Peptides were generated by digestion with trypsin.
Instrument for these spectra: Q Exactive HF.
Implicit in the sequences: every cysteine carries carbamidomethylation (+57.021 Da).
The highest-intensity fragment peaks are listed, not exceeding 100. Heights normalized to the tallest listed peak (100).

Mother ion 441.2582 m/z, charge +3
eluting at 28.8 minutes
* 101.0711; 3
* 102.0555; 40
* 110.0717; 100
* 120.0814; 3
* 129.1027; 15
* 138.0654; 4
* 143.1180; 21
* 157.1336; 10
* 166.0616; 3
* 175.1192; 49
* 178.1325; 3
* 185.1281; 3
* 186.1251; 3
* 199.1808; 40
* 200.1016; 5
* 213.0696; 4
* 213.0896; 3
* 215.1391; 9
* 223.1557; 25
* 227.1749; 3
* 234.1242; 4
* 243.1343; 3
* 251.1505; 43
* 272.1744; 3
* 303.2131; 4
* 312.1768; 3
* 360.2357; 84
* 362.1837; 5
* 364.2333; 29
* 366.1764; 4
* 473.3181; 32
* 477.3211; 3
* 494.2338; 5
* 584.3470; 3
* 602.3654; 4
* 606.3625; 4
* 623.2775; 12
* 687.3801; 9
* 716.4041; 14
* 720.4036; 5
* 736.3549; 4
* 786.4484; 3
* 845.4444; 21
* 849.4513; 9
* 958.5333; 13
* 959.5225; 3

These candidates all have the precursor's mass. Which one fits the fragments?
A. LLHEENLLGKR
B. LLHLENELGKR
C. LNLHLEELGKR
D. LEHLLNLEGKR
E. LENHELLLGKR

Candidate B: LLHLENELGKR.

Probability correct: 99%
Labelled peaks: 110.0717 -> imm H, 360.2357 -> y3, 175.1192 -> y1, 251.1505 -> internal LH, 199.1808 -> a2, 102.0555 -> imm E, 473.3181 -> y4, 364.2333 -> b3, 223.1557 -> internal LH-CO, 845.4444 -> y7, 716.4041 -> y6, 958.5333 -> y8, 849.4513 -> b7, 215.1391 -> internal LE-CO, 494.2338 -> internal HLEN, 720.4036 -> b6, 303.2131 -> y2, 602.3654 -> y5, 606.3625 -> b5, 227.1749 -> b2, 584.3470 -> y5-H2O, 477.3211 -> b4, 186.1251 -> internal GK, 243.1343 -> internal LE